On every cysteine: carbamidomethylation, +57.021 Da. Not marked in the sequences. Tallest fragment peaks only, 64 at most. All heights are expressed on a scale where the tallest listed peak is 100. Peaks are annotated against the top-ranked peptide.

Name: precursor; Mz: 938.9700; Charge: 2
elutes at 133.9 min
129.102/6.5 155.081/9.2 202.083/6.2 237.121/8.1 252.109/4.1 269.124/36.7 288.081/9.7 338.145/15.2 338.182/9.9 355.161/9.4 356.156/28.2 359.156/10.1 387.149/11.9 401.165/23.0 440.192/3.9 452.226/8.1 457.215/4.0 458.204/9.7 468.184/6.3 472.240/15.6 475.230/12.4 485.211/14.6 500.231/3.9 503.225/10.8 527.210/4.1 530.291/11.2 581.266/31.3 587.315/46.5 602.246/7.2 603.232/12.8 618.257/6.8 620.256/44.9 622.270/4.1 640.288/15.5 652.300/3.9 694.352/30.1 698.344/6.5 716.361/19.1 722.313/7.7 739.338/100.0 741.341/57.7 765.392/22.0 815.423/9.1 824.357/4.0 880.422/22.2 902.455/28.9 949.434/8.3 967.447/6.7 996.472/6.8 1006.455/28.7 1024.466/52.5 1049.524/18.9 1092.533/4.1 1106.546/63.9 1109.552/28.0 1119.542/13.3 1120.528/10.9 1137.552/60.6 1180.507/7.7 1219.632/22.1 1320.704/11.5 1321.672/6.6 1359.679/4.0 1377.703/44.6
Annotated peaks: y11 at 1106.546, y6 at 587.315, y14 at 1377.703, y9 at 902.455, b4 at 401.165, y12 at 1219.632, y7 at 716.361, y10 at 1049.524, a5 at 472.240, b7-H2O at 640.288, internal GDDV at 387.149, y5 at 530.291, internal GDD at 288.081, y8 at 815.423, y1-H2O at 129.102, y7-H2O at 698.344, y14-H2O at 1359.679, b5 at 500.231
Likeliest peptide: IGDDVGTLGFSVEGPSQAK
How sure: very high
Mods: none
Chemical formula: C81H129N21O30
Precursor error: +2.1 ppm
Explained intensity: 31%
Organism: Homo sapiens
Precursor neutral mass: 1875.925 Da
Order not fixed by the main ion series: I1-D4, G6-T7, P15-K19

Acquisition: Sampled organism(s): Homo sapiens. Sequential extraction of vein tissue: 0.5 M NaCl, 0.08% SDS, 4 M guanidine hydrochloride; in-solution tryptic digest; nanoLC-MS/MS on Q Exactive Plus, data-dependent acquisition. The technique used to fragment the peptides was HCD.